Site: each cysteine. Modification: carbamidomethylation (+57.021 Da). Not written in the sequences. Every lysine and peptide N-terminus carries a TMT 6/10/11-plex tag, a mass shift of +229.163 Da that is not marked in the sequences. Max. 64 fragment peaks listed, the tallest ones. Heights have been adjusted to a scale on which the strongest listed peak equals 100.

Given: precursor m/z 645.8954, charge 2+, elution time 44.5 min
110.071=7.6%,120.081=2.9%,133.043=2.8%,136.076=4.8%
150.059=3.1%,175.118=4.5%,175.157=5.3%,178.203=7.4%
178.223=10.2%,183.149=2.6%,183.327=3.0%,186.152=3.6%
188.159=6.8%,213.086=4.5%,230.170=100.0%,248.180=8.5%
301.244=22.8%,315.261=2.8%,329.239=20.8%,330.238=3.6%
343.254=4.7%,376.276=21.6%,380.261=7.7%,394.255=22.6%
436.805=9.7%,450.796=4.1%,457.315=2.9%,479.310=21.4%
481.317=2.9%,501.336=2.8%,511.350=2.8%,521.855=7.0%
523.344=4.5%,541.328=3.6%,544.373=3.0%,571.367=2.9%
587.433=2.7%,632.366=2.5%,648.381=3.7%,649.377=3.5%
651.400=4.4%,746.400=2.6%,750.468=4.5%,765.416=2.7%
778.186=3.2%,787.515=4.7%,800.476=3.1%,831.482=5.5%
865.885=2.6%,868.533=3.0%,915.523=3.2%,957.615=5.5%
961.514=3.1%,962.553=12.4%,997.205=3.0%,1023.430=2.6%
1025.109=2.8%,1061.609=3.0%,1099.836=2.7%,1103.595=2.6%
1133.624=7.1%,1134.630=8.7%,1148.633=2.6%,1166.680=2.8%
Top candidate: VPDVQFK
Confidence in the match: high, 95%
Alternatives: -
Elemental formula: C55[13C]8H101N11[15N]2O15 | Monoisotopic mass: 1289.7749 Da | Precursor error: +1.0 ppm | Backbone bonds with an ion: 5 of 6 | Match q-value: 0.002 | Protein match: AHNAK nucleoprotein (Ahnak, E9Q616) | Taxon: Mus musculus | Residues whose order the peaks leave open: P2-D3
Fragment matches: imm. F at 120.08 | tag ion at 230.17 | a1 at 301.24 | b1 at 329.24 | y1 at 376.28 | y2 at 523.34 | b3 at 541.33 | y3 at 651.40 | y4 at 750.47 | b6 at 915.52 | y6 at 962.55

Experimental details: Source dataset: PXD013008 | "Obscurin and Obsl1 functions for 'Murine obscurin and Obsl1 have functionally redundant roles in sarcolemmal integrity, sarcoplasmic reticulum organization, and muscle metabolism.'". Species: Mus musculus. Experimental condition: run type: fraction series; material: soleus muscle. The protease used was trypsin. The spectra come from LTQ Orbitrap Elite, and fragmentation was by HCD.